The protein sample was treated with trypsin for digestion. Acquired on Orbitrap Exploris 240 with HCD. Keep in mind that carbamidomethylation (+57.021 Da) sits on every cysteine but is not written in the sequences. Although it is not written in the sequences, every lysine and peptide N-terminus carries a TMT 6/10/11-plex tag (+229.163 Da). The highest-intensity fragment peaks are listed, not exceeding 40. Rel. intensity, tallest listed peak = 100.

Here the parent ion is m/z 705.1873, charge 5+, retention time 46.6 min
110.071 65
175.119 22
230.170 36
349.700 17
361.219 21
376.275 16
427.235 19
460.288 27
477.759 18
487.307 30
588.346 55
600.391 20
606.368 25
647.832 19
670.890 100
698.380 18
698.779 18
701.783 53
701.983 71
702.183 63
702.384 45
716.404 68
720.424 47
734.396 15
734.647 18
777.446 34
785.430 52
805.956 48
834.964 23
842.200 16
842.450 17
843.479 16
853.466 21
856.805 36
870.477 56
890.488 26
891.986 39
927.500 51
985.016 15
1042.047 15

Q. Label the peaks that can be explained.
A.
175.12,y1
361.22,y3
460.29,y4
588.35,y5
716.40,y6
853.47,y7
427.24,y7(2+)
477.76,y8(2+)
785.43,y11(2+)
834.96,y12(2+)
891.99,y13(2+)
985.02,y15(2+)
1042.05,y16(2+)
487.31,b3
600.39,b4
843.48,b7
606.37,b10(2+)
670.89,b11(2+)
720.42,b12(2+)
777.45,b13(2+)
805.96,b14(2+)
870.48,b15(2+)
927.50,b16(2+)
856.81,b20(3+)
890.49,b21(3+)
349.70,y6-H2O(2+)
701.78,prec-NH3(5+)
110.07,immonium H
230.17,cleaved tag
701.98,prec-NH3(5+)+i
702.18,prec-NH3(5+)+2i
702.38,prec-NH3(5+)+3i

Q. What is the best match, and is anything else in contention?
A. {"SGLLAGDRLVEVNGENVEKETHQQVVSR": "confident, 99%"}